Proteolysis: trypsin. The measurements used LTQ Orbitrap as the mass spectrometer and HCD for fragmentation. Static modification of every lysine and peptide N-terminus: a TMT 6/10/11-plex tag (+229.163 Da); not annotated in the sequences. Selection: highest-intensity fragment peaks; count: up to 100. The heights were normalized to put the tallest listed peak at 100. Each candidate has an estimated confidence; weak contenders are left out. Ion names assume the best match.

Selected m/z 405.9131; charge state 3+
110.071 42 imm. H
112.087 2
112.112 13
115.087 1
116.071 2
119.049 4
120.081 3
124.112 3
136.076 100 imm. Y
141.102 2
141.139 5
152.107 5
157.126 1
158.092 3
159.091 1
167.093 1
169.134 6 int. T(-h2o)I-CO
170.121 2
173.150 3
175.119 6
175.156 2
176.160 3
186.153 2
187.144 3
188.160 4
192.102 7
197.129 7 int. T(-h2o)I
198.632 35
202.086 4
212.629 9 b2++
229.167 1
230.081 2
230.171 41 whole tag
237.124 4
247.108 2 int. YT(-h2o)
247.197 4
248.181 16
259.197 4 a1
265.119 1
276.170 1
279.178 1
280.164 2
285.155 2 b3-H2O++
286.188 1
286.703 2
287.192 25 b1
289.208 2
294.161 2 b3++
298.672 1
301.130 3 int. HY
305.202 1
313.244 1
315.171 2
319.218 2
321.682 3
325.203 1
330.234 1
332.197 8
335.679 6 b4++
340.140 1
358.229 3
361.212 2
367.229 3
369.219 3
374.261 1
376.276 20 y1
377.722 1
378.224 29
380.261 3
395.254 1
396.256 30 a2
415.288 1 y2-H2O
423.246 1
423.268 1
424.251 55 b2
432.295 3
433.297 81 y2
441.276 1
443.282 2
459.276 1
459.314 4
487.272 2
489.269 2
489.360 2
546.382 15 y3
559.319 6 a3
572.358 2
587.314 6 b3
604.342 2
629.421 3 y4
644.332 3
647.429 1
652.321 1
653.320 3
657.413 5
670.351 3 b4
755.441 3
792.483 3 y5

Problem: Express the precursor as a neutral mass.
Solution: M = (m/z − 1.00728) × 3 = 1214.717 Da.

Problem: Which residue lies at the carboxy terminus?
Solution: Lysine, written K.

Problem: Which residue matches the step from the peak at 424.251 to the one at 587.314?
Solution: For a gap of 163.063, the match is tyrosine (Y), with residue mass 163.063.

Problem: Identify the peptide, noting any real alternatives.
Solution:
- GHYT(-h2o)IGK [90%]

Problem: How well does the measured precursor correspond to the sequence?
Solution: From the calculated m/z, 405.9132, an error of -0.2 ppm follows.

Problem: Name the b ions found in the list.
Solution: b1, b2, b3 and b4.